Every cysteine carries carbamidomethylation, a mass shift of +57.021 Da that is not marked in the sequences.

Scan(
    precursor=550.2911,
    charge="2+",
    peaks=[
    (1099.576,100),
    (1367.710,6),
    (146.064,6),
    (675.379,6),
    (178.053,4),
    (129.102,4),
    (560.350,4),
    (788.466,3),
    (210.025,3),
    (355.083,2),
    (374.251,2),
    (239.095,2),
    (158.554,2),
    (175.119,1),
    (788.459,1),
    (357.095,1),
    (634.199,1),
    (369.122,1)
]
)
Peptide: [Gln->pyro-Glu]-QAELDSVAKR (90%)
Modified residues: cyclisation to pyroglutamate on the N-terminus; Calculated monoisotopic mass: 1098.5669 Da; Explained intensity: 76%; Cleavages seen: 5 of 9; Source protein: Uncharacterized protein YhiI (yhiI, P37626); Protein positions: 126-135; Taxon: Escherichia coli; Observed mass: 1098.568 Da
Labelled peaks: 175.119 -> y1 +R; 374.251 -> y3 +AK; 560.350 -> y5 +SV; 675.379 -> y6 +D; 788.459 -> y7 +L; 1099.576 -> parent

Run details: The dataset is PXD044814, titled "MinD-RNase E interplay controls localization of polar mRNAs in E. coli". Organism: Escherichia coli. Proteolysis: trypsin. MS used: Q Exactive Plus. Peaks come from MaxQuant's processed lists, in which most multiply charged fragments are given as 1+.